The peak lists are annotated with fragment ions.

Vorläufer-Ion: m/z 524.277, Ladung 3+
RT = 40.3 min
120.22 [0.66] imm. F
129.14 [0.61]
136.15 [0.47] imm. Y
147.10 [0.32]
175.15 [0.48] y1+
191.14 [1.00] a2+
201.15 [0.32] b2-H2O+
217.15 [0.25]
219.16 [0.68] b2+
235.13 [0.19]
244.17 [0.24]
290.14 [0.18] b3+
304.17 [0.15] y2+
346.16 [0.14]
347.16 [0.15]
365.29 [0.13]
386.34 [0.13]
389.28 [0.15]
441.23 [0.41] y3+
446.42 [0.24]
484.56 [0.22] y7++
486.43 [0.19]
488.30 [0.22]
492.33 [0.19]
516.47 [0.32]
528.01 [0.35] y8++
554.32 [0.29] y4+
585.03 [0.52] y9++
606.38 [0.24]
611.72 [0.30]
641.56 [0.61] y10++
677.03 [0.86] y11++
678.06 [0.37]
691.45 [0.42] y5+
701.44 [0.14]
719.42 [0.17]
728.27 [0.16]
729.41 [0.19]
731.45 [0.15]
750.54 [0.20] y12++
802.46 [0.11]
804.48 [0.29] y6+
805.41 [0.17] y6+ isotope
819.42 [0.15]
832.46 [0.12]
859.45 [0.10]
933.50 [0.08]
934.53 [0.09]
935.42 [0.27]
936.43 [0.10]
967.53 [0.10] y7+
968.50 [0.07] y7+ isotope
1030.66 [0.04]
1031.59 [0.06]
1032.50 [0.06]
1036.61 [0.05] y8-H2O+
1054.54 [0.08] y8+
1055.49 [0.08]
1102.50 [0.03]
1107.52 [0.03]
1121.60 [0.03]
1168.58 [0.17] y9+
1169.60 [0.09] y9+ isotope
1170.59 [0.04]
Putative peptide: AFALNSYLHIHER
How sure: firm
Modified residues: none; Elemental formula: C72H107N21O19; Calculated monoisotopic mass: 1569.8052 Da; Backbone bonds with an ion: 12 of 12; Organism: Mus musculus

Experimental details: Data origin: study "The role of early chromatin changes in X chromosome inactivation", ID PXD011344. The material is from Mus musculus. Sample details: strain: TX1072 female embryonic stem cell line or derived clone; material: embryonic stem cell nuclear extract; extract: anti-FLAG immunoprecipitation, on-bead digest. The protease used was trypsin. Spectra were recorded on Orbitrap Fusion using HCD fragmentation. MS2 resolution: low (0.5 m/z tolerance).